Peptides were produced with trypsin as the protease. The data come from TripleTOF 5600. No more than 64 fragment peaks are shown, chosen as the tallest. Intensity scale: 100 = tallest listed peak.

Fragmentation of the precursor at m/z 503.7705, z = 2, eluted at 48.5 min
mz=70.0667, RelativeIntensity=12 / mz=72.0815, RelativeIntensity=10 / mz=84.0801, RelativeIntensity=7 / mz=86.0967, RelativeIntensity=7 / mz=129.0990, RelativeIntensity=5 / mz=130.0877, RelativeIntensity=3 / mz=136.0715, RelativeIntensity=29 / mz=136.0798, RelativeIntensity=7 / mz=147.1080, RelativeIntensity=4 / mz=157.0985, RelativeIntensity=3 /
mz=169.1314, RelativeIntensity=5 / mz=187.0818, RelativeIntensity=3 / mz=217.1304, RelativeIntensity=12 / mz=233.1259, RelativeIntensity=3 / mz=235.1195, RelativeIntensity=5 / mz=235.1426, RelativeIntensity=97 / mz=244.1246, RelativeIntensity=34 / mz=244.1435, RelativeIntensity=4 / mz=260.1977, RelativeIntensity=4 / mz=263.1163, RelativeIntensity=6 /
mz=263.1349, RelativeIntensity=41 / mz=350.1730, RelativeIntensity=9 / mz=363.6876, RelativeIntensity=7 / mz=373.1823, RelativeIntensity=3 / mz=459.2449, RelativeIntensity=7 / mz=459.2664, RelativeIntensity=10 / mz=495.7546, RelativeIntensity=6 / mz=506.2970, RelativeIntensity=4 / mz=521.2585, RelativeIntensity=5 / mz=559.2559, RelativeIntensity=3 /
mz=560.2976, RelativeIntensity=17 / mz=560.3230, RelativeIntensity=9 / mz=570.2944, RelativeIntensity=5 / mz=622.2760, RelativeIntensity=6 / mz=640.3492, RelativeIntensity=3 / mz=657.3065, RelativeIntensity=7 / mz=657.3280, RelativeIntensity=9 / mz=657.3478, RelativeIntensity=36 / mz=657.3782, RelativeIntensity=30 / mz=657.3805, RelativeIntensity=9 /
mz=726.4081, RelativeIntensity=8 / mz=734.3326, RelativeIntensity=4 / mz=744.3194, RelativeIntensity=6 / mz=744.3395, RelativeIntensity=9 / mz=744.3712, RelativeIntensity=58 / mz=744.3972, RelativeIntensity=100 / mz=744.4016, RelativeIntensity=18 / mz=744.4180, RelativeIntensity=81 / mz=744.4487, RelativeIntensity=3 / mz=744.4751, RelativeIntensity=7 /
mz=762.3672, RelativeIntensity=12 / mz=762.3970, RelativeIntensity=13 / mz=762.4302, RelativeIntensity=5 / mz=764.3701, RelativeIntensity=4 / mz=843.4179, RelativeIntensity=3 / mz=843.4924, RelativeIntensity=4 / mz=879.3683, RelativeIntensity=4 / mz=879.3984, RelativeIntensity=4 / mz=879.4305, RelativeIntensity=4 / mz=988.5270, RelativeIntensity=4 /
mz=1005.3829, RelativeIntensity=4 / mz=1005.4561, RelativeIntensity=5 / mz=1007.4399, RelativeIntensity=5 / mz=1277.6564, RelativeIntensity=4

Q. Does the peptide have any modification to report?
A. None.

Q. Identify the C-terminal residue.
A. Arginine, written R.

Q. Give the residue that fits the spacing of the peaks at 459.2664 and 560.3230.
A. A gap of 101.0566 fits threonine (T), residue mass 101.0477.

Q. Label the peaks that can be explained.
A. 459.27 [y4] | 560.32 [y5] | 657.38 [y6] | 744.40 [y7] | 843.49 [y8] | 263.13 [b2] | 350.17 [b3] | 640.35 [y6-NH3] | 726.41 [y7-H2O] | 363.69 [y7-H2O^2] | 136.08 [a1] | 235.14 [a2] | 70.07 [imm. P] | 72.08 [imm. V] | 86.10 [imm. L/I]

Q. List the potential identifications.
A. YVSPTGNIR
How sure: 0.99
Alternative assignments: none close

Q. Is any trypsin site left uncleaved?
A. No missed cleavages.

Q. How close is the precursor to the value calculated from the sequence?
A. With a calculated m/z of 503.7694, the error comes to +2.1 ppm.

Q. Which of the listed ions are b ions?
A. b2 and b3.